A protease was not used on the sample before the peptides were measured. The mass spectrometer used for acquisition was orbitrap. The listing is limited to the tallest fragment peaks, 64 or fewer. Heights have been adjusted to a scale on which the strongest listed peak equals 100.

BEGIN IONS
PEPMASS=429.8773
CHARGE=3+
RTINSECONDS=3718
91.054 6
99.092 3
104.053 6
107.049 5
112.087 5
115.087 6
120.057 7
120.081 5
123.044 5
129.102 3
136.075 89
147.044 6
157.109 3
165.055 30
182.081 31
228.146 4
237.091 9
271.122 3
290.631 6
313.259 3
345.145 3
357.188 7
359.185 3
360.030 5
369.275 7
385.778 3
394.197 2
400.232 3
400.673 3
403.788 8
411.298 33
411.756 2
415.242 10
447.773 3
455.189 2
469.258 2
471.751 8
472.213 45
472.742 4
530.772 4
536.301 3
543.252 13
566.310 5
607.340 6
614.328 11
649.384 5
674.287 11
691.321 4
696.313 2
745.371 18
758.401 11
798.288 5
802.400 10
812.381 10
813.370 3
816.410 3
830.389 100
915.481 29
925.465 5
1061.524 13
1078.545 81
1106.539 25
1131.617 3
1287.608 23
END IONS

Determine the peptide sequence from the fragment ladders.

The precursor sits at m/z 429.8773 with charge 3+, so the neutral mass is 1286.610 Da.

From a start of water plus a proton (19.018), the y ions read from the C-terminal end:
y1 182.081: +163.063 = Y
y2 345.145: +163.064 = Y
y4 614.328: +269.183 = possibly L/I + R (order not shown)
y5 745.371: +131.043 = M
y6 816.410: +71.039 = A
Intact peptide (MH+) less the final y ion: 471.21 = a stretch that the mass alone does not identify

The b series is read from the N-terminus and starts from a proton (1.007):
b2 228.146: +227.139 = possibly A + R, or L/I + N, or Q + V (order not shown)
b3 357.188: +129.042 = E
b4 472.213: +115.025 = D
b5 543.252: +71.039 = A
b6 674.287: +131.035 = M
b7 830.389: +156.102 = R
b9 1106.539: +276.150 = possibly L/I + Y (order not shown)
Spacing between the final b ion and MH+ minus water: 163.07 = Y

Between the cleavages of b 830.389 and y 345.145, by the precursor mass: 113.09 = L/I

These steps get as far as [227.139 Da]EDAMRLYY, leaving the gaps open. L is written for L/I.

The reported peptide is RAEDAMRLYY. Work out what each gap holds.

RA weighs 227.138, for the gap of 227.139.
The peptide's calculated mass is 1286.608 Da.

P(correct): 99%
Peak annotations:
104.053	imm M
112.087	imm R-NH3
136.075	imm Y
182.081	y1
228.146	b2
345.145	y2
357.188	b3
359.185	int. AMR
455.189	b4-NH3
472.213	b4
543.252	b5
614.328	y4
674.287	b6
745.371	y5
802.400	a7
812.381	b7-H2O
813.370	b7-NH3
816.410	y6
830.389	b7
925.465	b8-H2O
1078.545	a9
1106.539	b9
1287.608	prec